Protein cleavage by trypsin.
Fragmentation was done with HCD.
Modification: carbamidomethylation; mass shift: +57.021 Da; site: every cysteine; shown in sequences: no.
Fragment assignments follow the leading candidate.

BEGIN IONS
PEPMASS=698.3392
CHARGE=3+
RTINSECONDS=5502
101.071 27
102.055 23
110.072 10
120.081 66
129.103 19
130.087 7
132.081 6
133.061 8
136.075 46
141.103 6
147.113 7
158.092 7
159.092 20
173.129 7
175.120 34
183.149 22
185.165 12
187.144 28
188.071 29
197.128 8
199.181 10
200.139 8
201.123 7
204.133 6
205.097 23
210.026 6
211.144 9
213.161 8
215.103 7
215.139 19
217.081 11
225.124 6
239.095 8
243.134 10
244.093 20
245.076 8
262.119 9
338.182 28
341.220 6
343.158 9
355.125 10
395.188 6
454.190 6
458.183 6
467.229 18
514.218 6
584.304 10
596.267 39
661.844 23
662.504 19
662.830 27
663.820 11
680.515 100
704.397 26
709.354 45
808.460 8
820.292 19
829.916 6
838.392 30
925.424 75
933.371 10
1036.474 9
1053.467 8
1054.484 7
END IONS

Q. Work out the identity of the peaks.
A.
175.12  y1+
338.18  y2+
467.23  y3+
596.27  y4+
709.35  y5+
838.39  y6+
925.42  y7+
1053.47  y8+
213.16  b2+
341.22  b3+
584.30  b5+
158.09  y1-NH3+
1036.47  y8-NH3+
185.17  a2+
343.16  int DQV
101.07  immonium Q
102.06  immonium E
136.08  immonium Y

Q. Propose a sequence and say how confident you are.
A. VLQDQVDELQSELEEYR
Confidence in the match: confident, 99%